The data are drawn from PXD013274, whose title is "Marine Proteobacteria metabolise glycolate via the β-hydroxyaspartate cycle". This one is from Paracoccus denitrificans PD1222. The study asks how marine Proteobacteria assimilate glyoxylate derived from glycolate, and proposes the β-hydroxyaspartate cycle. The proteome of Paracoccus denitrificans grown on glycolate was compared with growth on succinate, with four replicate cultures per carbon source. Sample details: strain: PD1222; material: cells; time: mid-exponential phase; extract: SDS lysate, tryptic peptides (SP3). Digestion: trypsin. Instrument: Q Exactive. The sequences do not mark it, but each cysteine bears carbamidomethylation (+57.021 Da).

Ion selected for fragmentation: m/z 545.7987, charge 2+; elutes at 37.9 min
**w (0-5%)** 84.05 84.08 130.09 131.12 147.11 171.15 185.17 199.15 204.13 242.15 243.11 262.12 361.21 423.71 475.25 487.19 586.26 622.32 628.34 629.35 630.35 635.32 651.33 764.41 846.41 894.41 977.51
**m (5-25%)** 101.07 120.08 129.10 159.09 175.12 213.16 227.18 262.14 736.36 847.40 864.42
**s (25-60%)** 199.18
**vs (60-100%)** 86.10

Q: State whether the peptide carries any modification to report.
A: Negative.

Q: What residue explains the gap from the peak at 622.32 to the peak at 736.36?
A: Difference 114.04, in line with asparagine (N) (residue mass 114.04).

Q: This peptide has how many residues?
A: A total of 9 residues.

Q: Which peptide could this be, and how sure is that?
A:
#1 IIQNFNVDK	99%

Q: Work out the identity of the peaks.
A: Imm-Q-NH3 at 84.05, Imm-K-NH3 at 84.08, Imm-L/I at 86.10, Imm-Q at 101.07, Imm-F at 120.08, y1-H2O at 129.10, y1-NH3 at 130.09, y1 at 147.11, a2 at 199.18, b2 at 227.18, internal IQ at 242.15, y2 at 262.14, y3 at 361.21, y7-H2O²⁺ at 423.71, y4 at 475.25, y5 at 622.32, y6 at 736.36, y7-H2O at 846.41, y7-NH3 at 847.40, y7 at 864.42, y8 at 977.51

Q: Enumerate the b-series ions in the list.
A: b2.